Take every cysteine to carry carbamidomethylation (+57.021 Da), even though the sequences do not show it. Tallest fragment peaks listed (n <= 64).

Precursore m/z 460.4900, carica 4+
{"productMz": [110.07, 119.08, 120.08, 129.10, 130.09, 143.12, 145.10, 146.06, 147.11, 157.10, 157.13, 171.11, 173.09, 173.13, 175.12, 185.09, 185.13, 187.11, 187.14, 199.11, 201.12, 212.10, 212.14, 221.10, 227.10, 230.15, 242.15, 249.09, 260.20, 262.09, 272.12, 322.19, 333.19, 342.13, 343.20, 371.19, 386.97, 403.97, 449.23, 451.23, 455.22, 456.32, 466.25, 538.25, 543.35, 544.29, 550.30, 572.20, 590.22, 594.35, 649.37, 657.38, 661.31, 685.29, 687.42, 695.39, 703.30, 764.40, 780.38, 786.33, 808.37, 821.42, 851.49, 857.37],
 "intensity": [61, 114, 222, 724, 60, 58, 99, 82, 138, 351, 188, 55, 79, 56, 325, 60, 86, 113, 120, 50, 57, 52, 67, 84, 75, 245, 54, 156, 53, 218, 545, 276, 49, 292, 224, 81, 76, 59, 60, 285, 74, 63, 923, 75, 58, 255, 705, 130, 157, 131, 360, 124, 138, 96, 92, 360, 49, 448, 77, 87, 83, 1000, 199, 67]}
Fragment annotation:
110.07  Imm-H
175.12  y1
185.09  b2-64
221.10  a2
242.15  int. AIG
249.09  b2
342.13  int. PED
343.20  int. TAIG
449.23  y4-17
455.22  int. PEDL
466.25  y4
572.20  b5-18
590.22  b5
594.35  y5
685.29  b6-18
695.39  y6
703.30  b6
764.40  b15^2
786.33  b7-18
851.49  y8
857.37  b8-18
Possible identities:
#1 M(+15.99)TPEDLTAIGVTKPGHR [0.99]
Mods: oxidation on M1
Elemental formula: C78H131N23O26S
Theoretical neutral mass: 1837.9356 Da
Bond coverage: 9 of 16

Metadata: Taxon: Homo sapiens. Protease used: trypsin. Spectra were acquired by HCD fragmentation.